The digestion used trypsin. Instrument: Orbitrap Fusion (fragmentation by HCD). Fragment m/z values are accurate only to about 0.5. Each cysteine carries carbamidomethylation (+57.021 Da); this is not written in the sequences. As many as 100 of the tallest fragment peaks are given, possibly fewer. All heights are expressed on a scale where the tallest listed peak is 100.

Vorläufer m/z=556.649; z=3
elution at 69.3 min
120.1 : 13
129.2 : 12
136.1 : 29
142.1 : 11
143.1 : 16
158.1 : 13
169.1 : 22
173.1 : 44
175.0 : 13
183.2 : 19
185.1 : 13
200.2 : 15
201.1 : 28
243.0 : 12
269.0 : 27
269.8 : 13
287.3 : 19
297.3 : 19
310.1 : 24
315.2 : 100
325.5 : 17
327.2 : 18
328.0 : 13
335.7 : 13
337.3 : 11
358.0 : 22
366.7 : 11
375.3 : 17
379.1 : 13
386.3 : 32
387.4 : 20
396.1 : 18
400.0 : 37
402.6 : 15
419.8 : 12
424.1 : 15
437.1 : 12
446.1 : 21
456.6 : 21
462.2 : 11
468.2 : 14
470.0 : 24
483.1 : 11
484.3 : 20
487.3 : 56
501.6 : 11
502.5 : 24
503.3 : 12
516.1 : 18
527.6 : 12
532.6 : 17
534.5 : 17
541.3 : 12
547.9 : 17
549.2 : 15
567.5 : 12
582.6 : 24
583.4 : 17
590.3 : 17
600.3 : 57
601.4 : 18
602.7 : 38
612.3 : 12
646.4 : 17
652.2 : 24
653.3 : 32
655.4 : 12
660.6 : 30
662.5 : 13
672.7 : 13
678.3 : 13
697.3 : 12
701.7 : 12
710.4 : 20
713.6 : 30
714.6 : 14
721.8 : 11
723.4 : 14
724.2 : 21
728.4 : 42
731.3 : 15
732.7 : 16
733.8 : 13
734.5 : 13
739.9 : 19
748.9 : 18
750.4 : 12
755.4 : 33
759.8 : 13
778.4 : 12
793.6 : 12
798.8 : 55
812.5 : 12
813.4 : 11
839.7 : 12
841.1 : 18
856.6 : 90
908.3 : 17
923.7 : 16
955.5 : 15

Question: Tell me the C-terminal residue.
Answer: Lysine, symbol K.

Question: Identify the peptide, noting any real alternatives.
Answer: LGDTVNLVQGALTAPAK
Reliability: 0.99

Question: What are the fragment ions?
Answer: y1-H2O = 129.2, y2-H2O = 200.2, y3-H2O = 297.3, y3 = 315.2, y4 = 386.3, b5-H2O = 468.2, y5 = 487.3, b6 or y6 = 600.3, y8 = 728.4, b8 = 812.5, y9 = 856.6, y10 = 955.5